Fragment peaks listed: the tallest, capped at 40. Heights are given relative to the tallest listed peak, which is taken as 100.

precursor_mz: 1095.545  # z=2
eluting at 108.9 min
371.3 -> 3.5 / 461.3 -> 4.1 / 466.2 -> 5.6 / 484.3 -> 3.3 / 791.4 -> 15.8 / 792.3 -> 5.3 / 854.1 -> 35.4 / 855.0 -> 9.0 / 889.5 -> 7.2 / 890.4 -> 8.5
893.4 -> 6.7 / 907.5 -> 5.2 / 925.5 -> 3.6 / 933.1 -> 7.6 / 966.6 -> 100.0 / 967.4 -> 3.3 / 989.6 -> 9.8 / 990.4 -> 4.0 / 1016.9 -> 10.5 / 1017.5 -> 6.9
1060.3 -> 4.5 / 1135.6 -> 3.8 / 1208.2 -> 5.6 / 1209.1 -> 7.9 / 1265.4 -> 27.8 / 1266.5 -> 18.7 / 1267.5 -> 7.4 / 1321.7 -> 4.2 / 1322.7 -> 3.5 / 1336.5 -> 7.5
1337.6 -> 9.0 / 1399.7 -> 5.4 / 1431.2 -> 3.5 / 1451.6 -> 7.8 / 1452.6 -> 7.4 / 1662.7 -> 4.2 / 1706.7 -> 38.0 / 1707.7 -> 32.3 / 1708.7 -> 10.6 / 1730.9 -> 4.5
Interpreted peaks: 461.3 is y4; 466.2 is b5-H2O; 484.3 is b5; 791.4 is y7; 792.3 is y7 iso1; 854.1 is y16++; 889.5 is y17++; 890.4 is y8; 907.5 is b10-H2O; 925.5 is b10; 933.1 is y18++; 989.6 is y19++; 1135.6 is b12-H2O; 1265.4 is y11; 1266.5 is y11 iso1; 1336.5 is y12; 1399.7 is b14; 1451.6 is y13; 1452.6 is y13 iso1; 1706.7 is y16; 1707.7 is y16 iso1
Peptide: VIISAPSADAPMFVC(pam)GVNAEK
Confidence: fair, 70%

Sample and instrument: The analysed material came from Magallana gigas. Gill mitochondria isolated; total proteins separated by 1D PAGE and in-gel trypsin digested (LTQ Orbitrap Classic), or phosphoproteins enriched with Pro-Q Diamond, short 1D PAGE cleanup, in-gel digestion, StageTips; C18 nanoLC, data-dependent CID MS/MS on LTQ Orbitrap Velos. Sample conditions: material: gill mitochondria; extract: phosphoprotein-enriched mitochondrial proteins. The digestion used trypsin. Which fragmentation method? CID. The fragment scans are low resolution (about ±0.5 m/z).